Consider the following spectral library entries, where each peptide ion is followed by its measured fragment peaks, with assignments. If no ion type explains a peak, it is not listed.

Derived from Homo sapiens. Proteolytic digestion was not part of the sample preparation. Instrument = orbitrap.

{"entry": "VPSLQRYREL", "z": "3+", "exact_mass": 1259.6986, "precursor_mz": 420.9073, "ms2": [[1161.634,1000,"y9"],[1064.583,518,"y8"],[977.554,69,"y7"],[1144.609,69,"y9-17"],[136.075,31,"Imm-Y"],[1047.552,29,"y8-17"],[572.319,23,"y9-18(2+)"],[847.445,21,"y6-17"],[960.526,17,"y7-17"],[1046.573,16,"y8-18"],[157.097,15,"internal-PS-28"],[719.383,15,"y5-17"],[185.092,14,"internal-PS"],[580.308,13,"y4"],[432.736,12,"y6(2+)"],[169.134,11,"a2"]]}
Assignment confidence: near certain

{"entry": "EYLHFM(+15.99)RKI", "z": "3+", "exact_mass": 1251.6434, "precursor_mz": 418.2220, "ms2": [[847.460,1000,"y6"],[110.071,792,"Imm-H"],[136.075,764,"Imm-Y"],[646.402,578,"y5-64"],[1252.649,441,"precursor"],[710.400,320,"y5"],[480.775,279,"y7(2+)"],[120.081,227,"Imm-F"],[448.775,212,"y7-64(2+)"],[499.336,187,"y4-64"],[323.703,155,"y5-64(2+)"],[265.118,153,"a2"],[355.704,150,"y5(2+)"],[525.241,136,"b4-18"],[561.278,120,"b8(2+)"],[132.102,99,"y1"],[563.332,71,"y4"],[112.087,45,"Imm-R-17"],[415.721,43,"y6-17(2+)"],[414.211,38,"internal-YLH"],[562.307,30,"y8(2+)"],[275.103,21,"b2-18"]]}
Assignment confidence: near certain